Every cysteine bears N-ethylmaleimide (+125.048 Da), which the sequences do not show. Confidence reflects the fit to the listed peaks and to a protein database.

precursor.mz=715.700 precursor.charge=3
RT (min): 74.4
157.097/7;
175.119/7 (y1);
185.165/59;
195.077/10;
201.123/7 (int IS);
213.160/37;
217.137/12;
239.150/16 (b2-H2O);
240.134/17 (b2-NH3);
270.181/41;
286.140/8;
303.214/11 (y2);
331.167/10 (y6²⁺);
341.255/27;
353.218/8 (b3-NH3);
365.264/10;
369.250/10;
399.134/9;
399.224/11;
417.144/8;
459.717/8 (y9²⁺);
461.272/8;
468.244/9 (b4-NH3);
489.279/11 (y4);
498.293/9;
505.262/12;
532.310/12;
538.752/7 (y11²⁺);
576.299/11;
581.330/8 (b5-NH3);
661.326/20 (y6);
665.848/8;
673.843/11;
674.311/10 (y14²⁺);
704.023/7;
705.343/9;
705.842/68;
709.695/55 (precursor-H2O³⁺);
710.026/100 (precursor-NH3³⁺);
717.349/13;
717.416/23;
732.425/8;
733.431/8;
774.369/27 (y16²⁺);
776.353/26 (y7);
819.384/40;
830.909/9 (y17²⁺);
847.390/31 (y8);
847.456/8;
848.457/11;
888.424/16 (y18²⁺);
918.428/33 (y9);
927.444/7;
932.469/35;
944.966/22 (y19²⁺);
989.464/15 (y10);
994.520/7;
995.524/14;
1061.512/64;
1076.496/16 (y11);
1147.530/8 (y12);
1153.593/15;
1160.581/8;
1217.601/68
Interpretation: QKLDISIAEASAAADGDGEKR
P(correct): 0.99
Other possibilities: none close
Calculated monoisotopic mass: 2144.0709 Da; Protein match: RE12073p (Trabd, Q9VG01); Residues: 190-210; Species: Drosophila melanogaster; Precursor neutral mass: 2144.078 Da; Order not fixed by the main ion series: Q1-K2, S6-I7, A8-E9, G16-D17, G18-E19

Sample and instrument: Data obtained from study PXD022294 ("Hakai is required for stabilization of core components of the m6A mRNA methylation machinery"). Species sampled: Drosophila melanogaster. Cleavage enzyme: trypsin. The peptide ions were fragmented by HCD; the mass spectrometer was Q Exactive Plus.